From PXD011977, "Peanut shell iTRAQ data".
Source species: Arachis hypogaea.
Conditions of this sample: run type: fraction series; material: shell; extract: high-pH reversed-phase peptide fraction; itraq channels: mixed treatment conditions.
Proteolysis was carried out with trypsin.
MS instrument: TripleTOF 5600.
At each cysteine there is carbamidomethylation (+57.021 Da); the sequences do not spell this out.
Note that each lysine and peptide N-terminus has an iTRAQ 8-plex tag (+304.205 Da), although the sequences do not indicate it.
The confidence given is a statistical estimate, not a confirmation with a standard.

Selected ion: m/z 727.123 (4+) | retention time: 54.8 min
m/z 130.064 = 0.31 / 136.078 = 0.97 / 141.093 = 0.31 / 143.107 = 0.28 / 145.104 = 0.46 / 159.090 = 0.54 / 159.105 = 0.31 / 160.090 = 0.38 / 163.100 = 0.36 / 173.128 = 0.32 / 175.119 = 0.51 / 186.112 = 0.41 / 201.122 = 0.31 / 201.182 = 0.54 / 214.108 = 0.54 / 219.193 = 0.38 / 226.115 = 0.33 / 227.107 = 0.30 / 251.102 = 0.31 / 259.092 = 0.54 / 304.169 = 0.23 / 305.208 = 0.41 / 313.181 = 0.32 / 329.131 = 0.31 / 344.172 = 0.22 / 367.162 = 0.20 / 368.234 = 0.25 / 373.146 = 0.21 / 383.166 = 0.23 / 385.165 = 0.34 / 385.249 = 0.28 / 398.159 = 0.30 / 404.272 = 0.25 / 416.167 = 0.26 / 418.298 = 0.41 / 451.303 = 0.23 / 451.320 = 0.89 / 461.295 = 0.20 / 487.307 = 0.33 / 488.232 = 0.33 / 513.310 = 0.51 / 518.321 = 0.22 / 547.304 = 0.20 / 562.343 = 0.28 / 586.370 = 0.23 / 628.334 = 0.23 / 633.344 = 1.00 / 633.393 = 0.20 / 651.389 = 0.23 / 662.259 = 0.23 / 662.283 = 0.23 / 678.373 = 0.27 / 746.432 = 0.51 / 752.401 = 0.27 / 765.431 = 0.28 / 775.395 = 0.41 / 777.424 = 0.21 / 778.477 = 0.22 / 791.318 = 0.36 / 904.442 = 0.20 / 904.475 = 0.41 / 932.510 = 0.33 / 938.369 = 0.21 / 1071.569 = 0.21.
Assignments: 159.09 -> imm(W); 175.12 -> y1; 305.21 -> cleaved tag; 368.23 -> y3-NH3; 385.25 -> y3; 404.27 -> b1; 513.31 -> y4; 518.32 -> b2; 628.33 -> y5; 633.34 -> b3; 746.43 -> b4; 775.40 -> y6; 904.44 -> y7; 932.51 -> b5
Best candidate: VNDLWGQPQFNGLDLEFDQPLR
Estimated probability: 0.90
Modifications: only the fixed ones; Chemical formula: C125[13C]7H197N34[15N]O39; Cleavages seen: 11 of 21; Taxon: Arachis hypogaea; Precursor neutral mass: 2904.463 Da